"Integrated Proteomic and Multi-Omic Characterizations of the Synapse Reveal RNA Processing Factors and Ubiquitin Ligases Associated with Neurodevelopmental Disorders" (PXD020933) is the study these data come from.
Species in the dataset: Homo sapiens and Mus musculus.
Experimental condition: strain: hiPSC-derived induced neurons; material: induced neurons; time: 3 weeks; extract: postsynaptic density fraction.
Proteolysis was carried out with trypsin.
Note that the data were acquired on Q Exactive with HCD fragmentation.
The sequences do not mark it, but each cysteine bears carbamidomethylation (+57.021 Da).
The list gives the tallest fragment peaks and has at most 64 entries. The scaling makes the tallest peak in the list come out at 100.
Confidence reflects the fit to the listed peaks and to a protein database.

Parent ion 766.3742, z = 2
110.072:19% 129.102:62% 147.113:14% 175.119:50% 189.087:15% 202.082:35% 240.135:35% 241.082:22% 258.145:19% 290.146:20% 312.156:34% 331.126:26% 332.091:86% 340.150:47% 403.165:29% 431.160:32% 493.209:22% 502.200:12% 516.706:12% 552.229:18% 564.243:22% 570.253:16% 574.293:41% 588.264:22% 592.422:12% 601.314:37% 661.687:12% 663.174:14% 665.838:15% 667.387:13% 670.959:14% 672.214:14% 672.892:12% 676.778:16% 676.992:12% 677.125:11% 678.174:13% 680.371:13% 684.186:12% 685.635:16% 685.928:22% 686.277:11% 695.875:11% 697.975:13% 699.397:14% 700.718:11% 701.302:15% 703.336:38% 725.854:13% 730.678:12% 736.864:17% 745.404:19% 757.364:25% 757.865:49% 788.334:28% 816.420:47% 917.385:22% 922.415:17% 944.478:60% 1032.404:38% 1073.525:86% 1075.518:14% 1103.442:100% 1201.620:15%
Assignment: SNEKEQLQ(deam)GLNDR [almost certain, 98%]
PTMs: deamidation on Q8 | Theoretical neutral mass: 1530.7274 Da | Matched intensity: 35% | Backbone bonds with an ion: 9 of 12 | Stretches of unproven order: S1-N2, G9-N11
Peak identities:
m/z 175.119: y1
m/z 202.082: b2
m/z 290.146: y2
m/z 331.126: b3
m/z 570.253: b5-H2O
m/z 574.293: y5
m/z 588.264: b5
m/z 601.314: y10++
m/z 665.838: y11++
m/z 703.336: y6
m/z 757.364: precursor-H2O++
m/z 757.865: precursor-NH3++
m/z 816.420: y7
m/z 944.478: y8
m/z 1073.525: y9
m/z 1201.620: y10